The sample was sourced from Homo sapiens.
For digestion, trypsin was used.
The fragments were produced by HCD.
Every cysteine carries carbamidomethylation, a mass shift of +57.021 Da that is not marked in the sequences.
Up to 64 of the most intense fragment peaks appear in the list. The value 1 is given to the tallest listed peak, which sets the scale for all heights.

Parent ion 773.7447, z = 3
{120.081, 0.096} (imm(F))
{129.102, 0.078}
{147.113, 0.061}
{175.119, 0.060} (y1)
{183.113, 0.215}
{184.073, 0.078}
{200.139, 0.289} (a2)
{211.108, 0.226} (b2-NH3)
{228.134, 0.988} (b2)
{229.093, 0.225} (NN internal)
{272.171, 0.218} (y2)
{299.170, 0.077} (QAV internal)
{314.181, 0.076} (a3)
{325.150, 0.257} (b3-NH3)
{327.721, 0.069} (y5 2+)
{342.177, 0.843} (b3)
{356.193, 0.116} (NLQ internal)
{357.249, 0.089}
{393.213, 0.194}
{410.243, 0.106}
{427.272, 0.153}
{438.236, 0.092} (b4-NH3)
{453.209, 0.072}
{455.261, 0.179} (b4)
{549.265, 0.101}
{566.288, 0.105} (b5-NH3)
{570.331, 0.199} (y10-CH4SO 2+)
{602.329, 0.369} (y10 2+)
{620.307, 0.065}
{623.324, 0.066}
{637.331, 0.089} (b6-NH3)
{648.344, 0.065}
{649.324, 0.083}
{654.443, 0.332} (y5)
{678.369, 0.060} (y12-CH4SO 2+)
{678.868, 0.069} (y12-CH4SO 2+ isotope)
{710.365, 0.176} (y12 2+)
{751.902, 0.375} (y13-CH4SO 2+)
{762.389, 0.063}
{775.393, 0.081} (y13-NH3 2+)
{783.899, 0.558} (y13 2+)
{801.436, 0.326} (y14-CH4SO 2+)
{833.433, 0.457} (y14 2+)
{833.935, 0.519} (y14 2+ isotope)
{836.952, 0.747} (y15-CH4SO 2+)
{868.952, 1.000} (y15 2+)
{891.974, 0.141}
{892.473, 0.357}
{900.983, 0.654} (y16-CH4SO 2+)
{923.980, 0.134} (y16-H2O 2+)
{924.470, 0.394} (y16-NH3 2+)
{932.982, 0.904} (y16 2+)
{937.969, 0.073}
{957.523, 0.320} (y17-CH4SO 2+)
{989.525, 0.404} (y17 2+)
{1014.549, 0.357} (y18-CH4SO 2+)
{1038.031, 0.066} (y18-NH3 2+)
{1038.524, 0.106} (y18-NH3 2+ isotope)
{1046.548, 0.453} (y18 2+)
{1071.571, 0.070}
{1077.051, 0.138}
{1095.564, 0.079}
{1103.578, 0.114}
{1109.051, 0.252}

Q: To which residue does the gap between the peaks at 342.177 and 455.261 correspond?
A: Observed 113.084, residue mass 113.084, matched to leucine or isoleucine (L/I).

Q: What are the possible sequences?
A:
- LNNLQAVFTDLSSM[Oxidation]DLIRPR, 99%